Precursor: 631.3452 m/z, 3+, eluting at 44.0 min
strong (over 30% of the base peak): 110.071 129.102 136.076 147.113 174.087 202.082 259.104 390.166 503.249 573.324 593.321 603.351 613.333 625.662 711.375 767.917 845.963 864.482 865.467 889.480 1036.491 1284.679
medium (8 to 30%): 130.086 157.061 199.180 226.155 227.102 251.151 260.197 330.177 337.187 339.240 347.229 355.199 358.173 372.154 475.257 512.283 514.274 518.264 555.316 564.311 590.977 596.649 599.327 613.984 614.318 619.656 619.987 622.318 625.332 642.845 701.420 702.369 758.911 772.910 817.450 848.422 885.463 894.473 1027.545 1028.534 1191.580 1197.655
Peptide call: NSGVIHSGIYYKPESLK (highly likely)
Share of listed intensity explained: 71%
Bonds covered: 14 of 16
Protein match: L-2-hydroxyglutarate dehydrogenase, mitochondrial (L2hgdh, D3ZVS2)
Position in protein: 93-109
Precursor neutral mass: 1891.014 Da
Order taken from the database: G8-I9, P13-E14
Labelled peaks: imm H (110.07) | y1-H2O (129.10) | y1-NH3 (130.09) | imm Y (136.08) | y1 (147.11) | a2 (174.09) | b2 (202.08) | int KP (226.16) | int PE (227.10) | int IH (251.15) | b3 (259.10) | y2 (260.20) | a4 (330.18) | int KPE-H2O (337.19) | y3 (347.23) | int KPE (355.20) | b4 (358.17) | y8++ (514.27) | int YKPE (518.26) | y5-H2O (555.32) | y15+++ (564.31) | y5 (573.32) | y16+++ (593.32) | y10++ (599.33) | parent-H2O+++ (625.33) | parent-NH3+++ (625.66) | y11++ (642.85) | y6 (701.42) | y12-H2O++ (702.37) | y12++ (711.38) | y13-H2O++ (758.91) | y13++ (767.92) | y14++ (817.45) | y15++ (845.96) | b9-NH3 (848.42) | y7 (864.48) | y16++ (889.48) | y8 (1027.55) | b11 (1191.58) | y10 (1197.66) | y11 (1284.68)

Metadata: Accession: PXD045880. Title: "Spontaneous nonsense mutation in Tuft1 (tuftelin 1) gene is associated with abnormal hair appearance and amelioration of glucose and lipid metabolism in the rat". The sample was prepared from Rattus norvegicus. Conditions of this sample: strain: BXH6 recombinant inbred; material: liver; genotype: Tuft1 nonsense mutant. Protease used: trypsin. Run on Orbitrap Exploris 480, fragmented with HCD.